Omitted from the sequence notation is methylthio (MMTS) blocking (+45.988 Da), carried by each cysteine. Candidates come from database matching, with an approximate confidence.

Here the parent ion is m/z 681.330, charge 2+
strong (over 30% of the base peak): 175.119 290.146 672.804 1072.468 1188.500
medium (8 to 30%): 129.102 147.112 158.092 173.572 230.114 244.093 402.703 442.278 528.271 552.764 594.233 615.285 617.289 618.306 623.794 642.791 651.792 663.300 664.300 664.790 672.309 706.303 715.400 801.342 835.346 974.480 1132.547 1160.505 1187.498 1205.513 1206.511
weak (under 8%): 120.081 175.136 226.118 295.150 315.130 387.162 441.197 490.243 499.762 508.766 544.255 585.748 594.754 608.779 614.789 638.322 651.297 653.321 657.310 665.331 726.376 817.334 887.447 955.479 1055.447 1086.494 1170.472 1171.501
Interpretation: TQSASGDPEVDKK
Probability: 70%
Neutral mass: 1360.645 Da
Marked peaks: y6 = 715.400; y11 = 1132.547; b2 = 230.114; y1-H2O = 129.102; y9 = 974.480; y1 = 147.112; y8 = 887.447

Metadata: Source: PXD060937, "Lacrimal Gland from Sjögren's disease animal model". Organism(s): Mus musculus. Experimental condition: material: lacrimal gland; strain: BALB/c; health: healthy control; time: 38 weeks of age; extract: urea lysate, S-Trap tryptic digest. The peptides come from proteins digested with trypsin. Acquisition: HCD on Orbitrap Fusion ETD.